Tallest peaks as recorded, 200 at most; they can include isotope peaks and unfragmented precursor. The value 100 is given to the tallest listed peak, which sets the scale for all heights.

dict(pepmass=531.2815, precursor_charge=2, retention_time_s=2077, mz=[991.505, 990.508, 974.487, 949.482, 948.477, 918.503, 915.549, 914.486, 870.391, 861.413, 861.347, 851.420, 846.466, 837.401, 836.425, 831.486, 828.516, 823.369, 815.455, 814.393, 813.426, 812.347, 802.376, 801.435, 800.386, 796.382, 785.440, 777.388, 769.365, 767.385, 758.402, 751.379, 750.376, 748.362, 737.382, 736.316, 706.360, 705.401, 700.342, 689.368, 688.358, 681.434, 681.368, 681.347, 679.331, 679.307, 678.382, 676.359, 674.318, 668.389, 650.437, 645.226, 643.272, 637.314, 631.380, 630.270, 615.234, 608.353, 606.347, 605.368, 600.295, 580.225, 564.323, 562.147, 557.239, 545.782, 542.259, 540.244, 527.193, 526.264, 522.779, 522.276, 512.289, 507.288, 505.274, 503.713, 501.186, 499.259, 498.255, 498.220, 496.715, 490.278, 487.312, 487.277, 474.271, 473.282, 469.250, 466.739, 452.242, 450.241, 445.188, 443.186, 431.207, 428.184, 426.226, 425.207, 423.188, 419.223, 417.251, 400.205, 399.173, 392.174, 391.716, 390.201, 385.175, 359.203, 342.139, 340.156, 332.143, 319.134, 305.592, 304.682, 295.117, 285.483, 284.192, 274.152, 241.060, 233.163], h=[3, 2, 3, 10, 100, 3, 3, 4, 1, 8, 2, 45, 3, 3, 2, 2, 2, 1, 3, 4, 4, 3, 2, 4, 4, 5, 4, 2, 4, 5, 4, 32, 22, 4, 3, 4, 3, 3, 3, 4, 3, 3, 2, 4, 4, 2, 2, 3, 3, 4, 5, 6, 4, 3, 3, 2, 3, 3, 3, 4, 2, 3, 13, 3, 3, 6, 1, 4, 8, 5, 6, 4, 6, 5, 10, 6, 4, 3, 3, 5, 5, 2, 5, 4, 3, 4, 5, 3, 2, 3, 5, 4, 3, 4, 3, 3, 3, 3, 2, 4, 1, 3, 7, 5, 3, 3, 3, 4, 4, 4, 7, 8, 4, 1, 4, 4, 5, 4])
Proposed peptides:
* IPTADFLER (prob. 0.99)
Theoretical neutral mass: 1060.5553 Da
Explained intensity: 35%
Bonds covered: 7 of 8
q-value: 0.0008
Protein: Bifunctional protein PutA (putA, A0A0H3C5Q1)
Protein positions: 907-915
Cleavage: one end was not made by the enzyme
Order taken from the database: E8-R9
Assigned peaks:
m/z 274.15: y4-NH3++
m/z 284.19: a3
m/z 390.20: internal-FLE
m/z 417.25: y3
m/z 498.26: b5
m/z 522.28: precursor-H2O++
m/z 522.78: precursor-NH3++
m/z 564.32: y4
m/z 679.33: y5
m/z 750.38: y6
m/z 758.40: b7
m/z 851.42: y7
m/z 948.48: y8
m/z 949.48: y8 M+1

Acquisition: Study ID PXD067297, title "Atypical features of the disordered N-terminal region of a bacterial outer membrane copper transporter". The sample under study is from Caulobacter vibrioides NA1000. Sample conditions: strain: NA1000; medium: PYE. Protease for the digest: trypsin. The experiment used timsTOF Pro as its mass spectrometer.